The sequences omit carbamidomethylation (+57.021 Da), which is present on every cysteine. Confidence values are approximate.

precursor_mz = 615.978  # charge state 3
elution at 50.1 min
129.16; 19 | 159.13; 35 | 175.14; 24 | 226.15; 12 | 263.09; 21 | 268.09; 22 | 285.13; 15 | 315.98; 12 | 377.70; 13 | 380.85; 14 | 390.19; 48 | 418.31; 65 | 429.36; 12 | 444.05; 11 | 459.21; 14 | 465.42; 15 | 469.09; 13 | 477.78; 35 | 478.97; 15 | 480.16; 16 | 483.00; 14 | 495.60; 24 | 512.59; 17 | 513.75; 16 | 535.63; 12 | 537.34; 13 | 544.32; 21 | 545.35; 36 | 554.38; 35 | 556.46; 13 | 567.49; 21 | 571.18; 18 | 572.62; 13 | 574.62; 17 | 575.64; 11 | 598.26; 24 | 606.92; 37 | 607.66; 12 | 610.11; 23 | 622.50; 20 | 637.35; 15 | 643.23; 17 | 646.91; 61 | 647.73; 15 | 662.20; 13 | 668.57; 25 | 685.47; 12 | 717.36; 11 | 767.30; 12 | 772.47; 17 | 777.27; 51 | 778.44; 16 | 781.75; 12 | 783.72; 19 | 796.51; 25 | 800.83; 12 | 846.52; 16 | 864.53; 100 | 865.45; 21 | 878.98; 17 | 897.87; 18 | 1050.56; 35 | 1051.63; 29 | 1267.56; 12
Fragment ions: 175.14: y1, 545.35: y4, 777.27: y6, 864.53: y7, 1050.56: y8, 646.91: y10^2, 781.75: y13^2, 285.13: b2, 554.38: b5, 796.51: b7, 535.63: b9^2, 800.83: b13^2, 846.52: y7-H2O, 772.47: y13-H2O^2, 537.34: b5-NH3, 483.00: b8-H2O^2 or y12-H2O^3, 610.11: p-H2O^3, 159.13: Imm-W, 778.44: y6 M+1, 865.45: y7 M+1, 1051.63: y8 M+1
Matches:
1) QRPGDNKWSMTIWAR (prob. 0.99)
Elemental formula: C81H124N26O22S; Theoretical neutral mass: 1844.9104 Da; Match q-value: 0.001; Observed mass: 1844.912 Da; Residues whose order the peaks leave open: Q1-R2, P3-D5, N6-K7, M10-T11, I12-W13

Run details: Derived from Methylorubrum extorquens PA1. Sample details: strain: PA1; material: bacterial cells; setting: in planta (Arabidopsis thaliana phyllosphere). Digestion protease: trypsin. Fragmentation was carried out by HCD, with Orbitrap Fusion as the instrument. Low-resolution MS/MS; allow 0.5 m/z on fragment masses.